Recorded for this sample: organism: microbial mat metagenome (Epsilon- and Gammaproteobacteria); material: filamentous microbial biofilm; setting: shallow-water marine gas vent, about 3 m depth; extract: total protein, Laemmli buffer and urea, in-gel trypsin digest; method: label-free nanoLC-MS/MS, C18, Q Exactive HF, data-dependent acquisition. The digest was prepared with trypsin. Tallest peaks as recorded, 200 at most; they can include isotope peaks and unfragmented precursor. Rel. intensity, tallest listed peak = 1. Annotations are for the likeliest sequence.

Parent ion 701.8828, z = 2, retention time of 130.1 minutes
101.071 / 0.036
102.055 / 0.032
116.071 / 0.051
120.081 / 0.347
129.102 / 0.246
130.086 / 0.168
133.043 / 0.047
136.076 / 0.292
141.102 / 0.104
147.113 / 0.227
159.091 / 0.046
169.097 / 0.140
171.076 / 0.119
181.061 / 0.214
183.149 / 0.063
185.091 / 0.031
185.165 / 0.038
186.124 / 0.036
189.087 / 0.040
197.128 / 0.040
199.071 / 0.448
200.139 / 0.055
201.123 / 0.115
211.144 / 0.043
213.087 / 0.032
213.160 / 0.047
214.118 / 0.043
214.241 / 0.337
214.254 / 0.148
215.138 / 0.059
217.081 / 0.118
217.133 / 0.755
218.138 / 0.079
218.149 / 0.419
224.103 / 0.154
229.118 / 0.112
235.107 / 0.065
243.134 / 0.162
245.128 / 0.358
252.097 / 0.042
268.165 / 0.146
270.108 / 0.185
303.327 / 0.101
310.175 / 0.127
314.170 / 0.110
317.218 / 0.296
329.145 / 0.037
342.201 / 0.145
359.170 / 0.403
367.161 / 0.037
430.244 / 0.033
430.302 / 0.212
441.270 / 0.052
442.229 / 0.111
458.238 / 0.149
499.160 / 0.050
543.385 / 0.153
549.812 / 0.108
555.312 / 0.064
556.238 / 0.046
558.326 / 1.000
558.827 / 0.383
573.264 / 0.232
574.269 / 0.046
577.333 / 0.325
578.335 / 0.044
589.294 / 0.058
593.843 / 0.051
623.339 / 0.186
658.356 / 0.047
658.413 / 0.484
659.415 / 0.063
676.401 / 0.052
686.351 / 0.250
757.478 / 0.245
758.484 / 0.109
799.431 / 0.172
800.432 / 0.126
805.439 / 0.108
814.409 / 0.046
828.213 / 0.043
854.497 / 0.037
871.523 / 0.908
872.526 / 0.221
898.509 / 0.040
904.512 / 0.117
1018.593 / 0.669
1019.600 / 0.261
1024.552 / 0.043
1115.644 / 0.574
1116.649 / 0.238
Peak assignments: 147.11 = y1 +K, 218.15 = y2 +A, 317.22 = y3 +V, 430.30 = y4 +I, 543.39 = y5 +I, 658.41 = y6 +D, 757.48 = y7 +V, 871.52 = y8 +N, 1018.59 = y9 +F, 1115.64 = y10 +P, 558.33 = y10^2+, 593.84 = y11^2+ +A, 217.08 = b2 +ES, 129.10 = y1-H2O, 130.09 = y1-NH3, 200.14 = y2-H2O, 201.12 = y2-NH3, 854.50 = y8-NH3, 549.81 = y10-NH3^2+, 199.07 = b2-H2O, 270.11 = b3-H2O, 367.16 = b4-H2O, 102.06 = a1, 189.09 = a2, 141.10 = internal-AP-CO, 169.10 = internal-AP, 185.17 = internal-IV-CO, 186.12 = internal-NV-CO, 213.16 = internal-IV, 214.12 = internal-NV, 217.13 = internal-PF-CO, 229.12 = internal-DI, 245.13 = internal-PF, 329.15 = internal-NVD, 342.20 = internal-DII, 359.17 = internal-PFN, 441.27 = internal-VDII, 442.23 = internal-NVDI, 458.24 = internal-PFNV, 573.26 = internal-PFNVD, 686.35 = internal-PFNVDI, 120.08 = imm F, 218.14 = internal-PF-CO M+1, 558.83 = y10^2+ M+1, 574.27 = internal-PFNVD M+1, 659.42 = y6 M+1, 758.48 = y7 M+1, 872.53 = y8 M+1, 1019.60 = y9 M+1, 1116.65 = y10 M+1
What it could be:
1. ESAPFNVDIIVAK (99%)
Modifications: none
Formula: C64H103N15O20
Calculated monoisotopic mass: 1401.7504 Da
Intensity explained: 74%
Cleavages seen: 11 of 12
Precursor neutral mass: 1401.751 Da
Stretches of unproven order: E1-S2